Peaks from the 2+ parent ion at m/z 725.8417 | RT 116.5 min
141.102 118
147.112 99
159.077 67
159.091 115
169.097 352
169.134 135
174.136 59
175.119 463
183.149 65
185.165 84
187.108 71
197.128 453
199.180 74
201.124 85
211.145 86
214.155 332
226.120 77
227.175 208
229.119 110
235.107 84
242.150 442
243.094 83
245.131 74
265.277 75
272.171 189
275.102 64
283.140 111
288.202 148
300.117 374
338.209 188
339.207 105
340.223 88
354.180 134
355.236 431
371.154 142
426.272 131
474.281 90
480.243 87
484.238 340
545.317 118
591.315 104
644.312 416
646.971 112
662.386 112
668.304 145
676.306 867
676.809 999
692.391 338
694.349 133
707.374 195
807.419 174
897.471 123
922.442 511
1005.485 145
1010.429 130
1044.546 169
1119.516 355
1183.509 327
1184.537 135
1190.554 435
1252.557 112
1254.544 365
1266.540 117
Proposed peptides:
#1 VPANM[Oxidation]DDFAWLR - 99%
Modifications: oxidation on M5
Explained intensity: 49%
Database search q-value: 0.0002
Neutral mass: 1449.669 Da
Fragment annotation: 175.119 [y1 +R], 288.202 [y2 +L], 474.281 [y3 +W], 545.317 [y4 +A], 692.391 [y5 +F], 807.419 [y6 +D], 922.442 [y7 +D], 1183.509 [y9 +NM[Oxidation]], 1254.544 [y10 +A], 676.306 [y11++ +P], 197.128 [b2 +VP], 1119.516 [y9-CH4SO], 1190.554 [y10-CH4SO], 644.312 [y11-CH4SO++], 169.134 [a2], 283.140 [PAN internal], 159.091 [Imm-W], 676.809 [y11++ 13C]

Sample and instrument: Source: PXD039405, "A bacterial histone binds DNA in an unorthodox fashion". Experimental condition: organism: Bdellovibrio bacteriovorus; material: cells; extract: whole cell extract; method: Q Exactive, HCD, 120 min gradient. Proteins were subjected to digestion with trypsin. The fragments were produced by HCD.